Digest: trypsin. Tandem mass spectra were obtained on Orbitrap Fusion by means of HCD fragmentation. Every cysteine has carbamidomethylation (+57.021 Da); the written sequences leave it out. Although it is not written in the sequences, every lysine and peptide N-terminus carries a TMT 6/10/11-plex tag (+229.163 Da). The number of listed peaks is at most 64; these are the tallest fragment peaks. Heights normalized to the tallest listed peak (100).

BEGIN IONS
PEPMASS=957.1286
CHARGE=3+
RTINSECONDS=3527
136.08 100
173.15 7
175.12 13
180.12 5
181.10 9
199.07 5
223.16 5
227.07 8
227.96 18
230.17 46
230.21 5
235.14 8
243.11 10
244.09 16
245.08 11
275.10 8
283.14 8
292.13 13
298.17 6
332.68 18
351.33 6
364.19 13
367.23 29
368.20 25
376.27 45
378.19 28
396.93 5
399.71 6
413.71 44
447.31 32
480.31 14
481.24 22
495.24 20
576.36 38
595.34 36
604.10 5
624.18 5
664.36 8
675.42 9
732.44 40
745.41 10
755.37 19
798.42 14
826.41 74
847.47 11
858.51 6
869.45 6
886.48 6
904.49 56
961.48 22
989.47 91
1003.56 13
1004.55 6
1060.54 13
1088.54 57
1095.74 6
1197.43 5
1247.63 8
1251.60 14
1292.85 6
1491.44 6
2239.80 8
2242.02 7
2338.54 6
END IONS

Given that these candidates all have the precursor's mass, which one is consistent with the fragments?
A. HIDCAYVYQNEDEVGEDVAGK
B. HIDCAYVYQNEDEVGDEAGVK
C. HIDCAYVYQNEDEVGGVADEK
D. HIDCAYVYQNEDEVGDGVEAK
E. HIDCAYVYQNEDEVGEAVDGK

Answer: D

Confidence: 0.99
Labelled peaks: 136.08 -> immonium Y, 989.47 -> b6, 826.41 -> b5, 1088.54 -> b7, 904.49 -> y7, 230.17 -> whole tag, 376.27 -> y1, 413.71 -> b5^2, 732.44 -> y5, 576.36 -> y3, 595.34 -> b3, 447.31 -> y2, 367.23 -> b1, 378.19 -> b4^2, 961.48 -> a6, 495.24 -> b6^2, 755.37 -> b4, 244.09 -> internal-NE, 480.31 -> b2, 1251.60 -> b8, 798.42 -> a5, 292.13 -> internal-YQ, 1060.54 -> a7, 1003.56 -> y8, 245.08 -> internal-ED, 847.47 -> y6, 243.11 -> internal-QN, 675.42 -> y4, 1247.63 -> y10, 227.07 -> internal-ED-H2O, 886.48 -> y7-H2O, 298.17 -> b3^2